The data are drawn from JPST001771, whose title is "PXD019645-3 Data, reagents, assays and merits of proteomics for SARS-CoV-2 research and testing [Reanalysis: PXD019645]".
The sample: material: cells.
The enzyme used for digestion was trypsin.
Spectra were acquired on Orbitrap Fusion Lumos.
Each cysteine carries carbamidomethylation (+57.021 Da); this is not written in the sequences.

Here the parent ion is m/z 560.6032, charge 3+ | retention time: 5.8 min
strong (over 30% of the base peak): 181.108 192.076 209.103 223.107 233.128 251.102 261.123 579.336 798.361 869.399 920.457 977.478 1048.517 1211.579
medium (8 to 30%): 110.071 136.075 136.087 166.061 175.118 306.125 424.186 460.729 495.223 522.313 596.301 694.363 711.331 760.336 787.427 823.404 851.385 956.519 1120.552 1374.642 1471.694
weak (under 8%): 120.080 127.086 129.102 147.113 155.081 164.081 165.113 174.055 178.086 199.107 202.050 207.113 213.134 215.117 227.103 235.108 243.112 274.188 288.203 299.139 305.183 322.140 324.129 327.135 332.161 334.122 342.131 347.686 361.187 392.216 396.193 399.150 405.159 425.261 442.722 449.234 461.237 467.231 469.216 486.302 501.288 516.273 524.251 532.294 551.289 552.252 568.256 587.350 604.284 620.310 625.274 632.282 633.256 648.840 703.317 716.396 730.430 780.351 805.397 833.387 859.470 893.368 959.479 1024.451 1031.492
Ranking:
- AHPYYAGPEDGPHLR (almost certain)
Modifications: none
Mass error: +1.5 ppm
Share of listed intensity explained: 57%
Backbone bonds with an ion: 13 of 14
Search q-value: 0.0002
Observed mass: 1678.788 Da
Explained peaks:
ion	m/z
immonium H	110.071
int GP-CO	127.086
immonium Y	136.075
int GP	155.081
y1+	175.118
a2+	181.108
int PE-CO	199.107
int YA-CO	207.113
b2+	209.103
y3++	213.134
int PE	227.103
int PY-CO	233.128
int YA	235.108
int PY	261.123
y2+	288.203
int YY-CO	299.139
int YY	327.135
int PED	342.131
y6++	347.686
int GPED	399.150
int PYY	424.186
y3+	425.261
y8++	460.729
b4+	469.216
int PYYA	495.223
y4+	522.313
y5+	579.336
a5+	604.284
b5+	632.282
y6+	694.363
b6+	703.317
b7+	760.336
y7-H2O+	805.397
y7+	823.404
y8+	920.457
y9+	977.478
y10-NH3+	1031.492
y10+	1048.517
y11+	1211.579
y12+	1374.642
y13+	1471.694